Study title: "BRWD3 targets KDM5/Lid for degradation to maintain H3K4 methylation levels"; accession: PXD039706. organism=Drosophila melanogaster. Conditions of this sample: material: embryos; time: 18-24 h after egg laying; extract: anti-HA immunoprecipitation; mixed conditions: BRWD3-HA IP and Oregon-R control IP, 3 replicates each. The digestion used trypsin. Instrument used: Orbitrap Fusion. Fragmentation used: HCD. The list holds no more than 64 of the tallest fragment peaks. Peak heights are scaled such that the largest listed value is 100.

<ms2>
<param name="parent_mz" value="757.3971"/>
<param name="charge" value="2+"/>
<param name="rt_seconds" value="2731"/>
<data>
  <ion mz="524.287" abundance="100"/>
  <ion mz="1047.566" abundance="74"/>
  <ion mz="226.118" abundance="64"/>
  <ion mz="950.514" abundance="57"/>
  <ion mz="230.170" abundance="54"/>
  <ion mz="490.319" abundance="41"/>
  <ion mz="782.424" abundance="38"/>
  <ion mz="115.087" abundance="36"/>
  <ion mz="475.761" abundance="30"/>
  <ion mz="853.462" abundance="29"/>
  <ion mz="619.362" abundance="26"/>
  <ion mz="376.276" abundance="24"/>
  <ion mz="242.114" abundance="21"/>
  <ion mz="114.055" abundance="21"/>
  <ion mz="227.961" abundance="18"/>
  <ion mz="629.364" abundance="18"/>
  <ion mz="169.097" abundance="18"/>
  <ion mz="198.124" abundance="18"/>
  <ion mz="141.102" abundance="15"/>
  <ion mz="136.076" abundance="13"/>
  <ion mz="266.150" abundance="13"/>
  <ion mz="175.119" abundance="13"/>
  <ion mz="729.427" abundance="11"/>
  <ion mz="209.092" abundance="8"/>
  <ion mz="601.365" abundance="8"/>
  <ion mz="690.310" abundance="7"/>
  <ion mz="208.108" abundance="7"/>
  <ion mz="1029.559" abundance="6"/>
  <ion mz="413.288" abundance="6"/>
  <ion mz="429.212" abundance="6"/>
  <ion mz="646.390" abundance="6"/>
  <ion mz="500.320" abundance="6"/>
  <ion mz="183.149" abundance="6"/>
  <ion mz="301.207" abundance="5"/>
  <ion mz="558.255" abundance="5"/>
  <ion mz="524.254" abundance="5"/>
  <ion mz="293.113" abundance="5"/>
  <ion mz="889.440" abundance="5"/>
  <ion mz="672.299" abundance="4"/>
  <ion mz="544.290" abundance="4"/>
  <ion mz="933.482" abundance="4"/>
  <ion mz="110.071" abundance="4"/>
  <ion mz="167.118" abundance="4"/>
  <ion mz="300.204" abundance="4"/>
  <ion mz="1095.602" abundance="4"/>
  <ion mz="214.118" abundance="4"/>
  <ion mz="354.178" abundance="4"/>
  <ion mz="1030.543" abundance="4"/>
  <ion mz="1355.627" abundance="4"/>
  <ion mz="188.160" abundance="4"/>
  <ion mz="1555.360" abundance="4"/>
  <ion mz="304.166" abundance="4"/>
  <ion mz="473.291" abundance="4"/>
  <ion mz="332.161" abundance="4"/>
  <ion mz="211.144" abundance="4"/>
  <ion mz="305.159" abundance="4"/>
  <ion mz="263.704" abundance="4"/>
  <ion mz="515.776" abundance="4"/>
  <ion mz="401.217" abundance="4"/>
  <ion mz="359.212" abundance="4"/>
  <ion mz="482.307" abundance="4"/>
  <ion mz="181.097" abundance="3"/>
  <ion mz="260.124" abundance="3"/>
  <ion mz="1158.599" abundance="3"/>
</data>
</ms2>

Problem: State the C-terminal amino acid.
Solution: Lysine [K].

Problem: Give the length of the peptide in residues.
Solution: It has 11 residues.

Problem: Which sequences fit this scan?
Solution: (ac)-AQPQPPAYENK(tmt) (confidence 99%)

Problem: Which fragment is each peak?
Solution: 114.055 = b1; 136.076 = immonium Y; 141.102 = int PA-CO; 169.097 = int PA; 198.124 = int QP-CO; 214.118 = a2; 226.118 = int QP; 230.170 = intact tag; 242.114 = b2; 266.150 = int PPA; 293.113 = int YE; 332.161 = int PAY; 354.178 = int QPQ; 376.276 = y1; 429.212 = int PPAY; 473.291 = y2-NH3; 475.761 = y6++; 490.319 = y2; 515.776 = y7-NH3++; 524.287 = y7++; 558.255 = int PPAYE; 619.362 = y3; 672.299 = int PPAYEN; 782.424 = y4; 853.462 = y5; 933.482 = y6-NH3; 950.514 = y6; 1029.559 = y7-H2O; 1030.543 = y7-NH3; 1047.566 = y7; 1158.599 = y8-NH3

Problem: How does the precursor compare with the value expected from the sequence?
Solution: Theoretical m/z 757.3961; mass error +1.4 ppm.

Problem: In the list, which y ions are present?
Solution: y1, y2, y3, y4, y5, y6 and y7.

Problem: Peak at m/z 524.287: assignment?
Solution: That's y7++ at m/z 524.287, in other words the last 7 residues (PPAYENK), charge 2+.